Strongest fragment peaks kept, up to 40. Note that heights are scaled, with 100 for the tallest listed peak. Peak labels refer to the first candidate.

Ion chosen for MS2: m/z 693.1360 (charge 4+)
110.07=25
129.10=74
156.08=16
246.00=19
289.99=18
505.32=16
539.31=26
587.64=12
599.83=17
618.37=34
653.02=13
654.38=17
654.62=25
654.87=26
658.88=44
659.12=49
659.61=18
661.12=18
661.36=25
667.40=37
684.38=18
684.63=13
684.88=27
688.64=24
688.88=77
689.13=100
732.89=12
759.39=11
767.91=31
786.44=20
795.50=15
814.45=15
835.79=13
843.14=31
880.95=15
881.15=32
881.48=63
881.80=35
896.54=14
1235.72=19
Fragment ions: 110.07 (immonium H); 156.08 (y1); 505.32 (y8++); 539.31 (y4); 587.64 (b16+++); 599.83 (b10++); 618.37 (y10++); 654.87 (b12-H2O++); 661.12 (y23++++); 667.40 (y5); 688.64 (prec-H2O++++); 688.88 (prec-NH3++++); 689.13 (prec-NH3++++ M+1); 759.39 (b14-NH3++); 767.91 (b14++); 786.44 (y14++); 795.50 (y6); 814.45 (b7); 843.14 (y22+++); 880.95 (b16++); 881.15 (y23+++); 881.48 (y23+++ M+1); 896.54 (y7); 1235.72 (y10)
Candidates:
#1 KNSQKIDRLDGAHAPELTKKVQRH, 90%
Mods: none | Theoretical neutral mass: 2768.5158 Da | Error: -0.3 ppm | Intensity explained: 62% | Cleavages seen: 11 of 23 | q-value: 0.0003 | Taxon: Homo sapiens | Residues the ladder does not order: S3-D7, R8-D10, G11-A14, P15-E16, V21-R23

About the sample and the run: Species listed for the study: Escherichia coli and Homo sapiens. Sample details: strain: A549; material: cells. There was no protease digestion in this experiment. Fragment spectra were generated by HCD and measured on Orbitrap Exploris 480.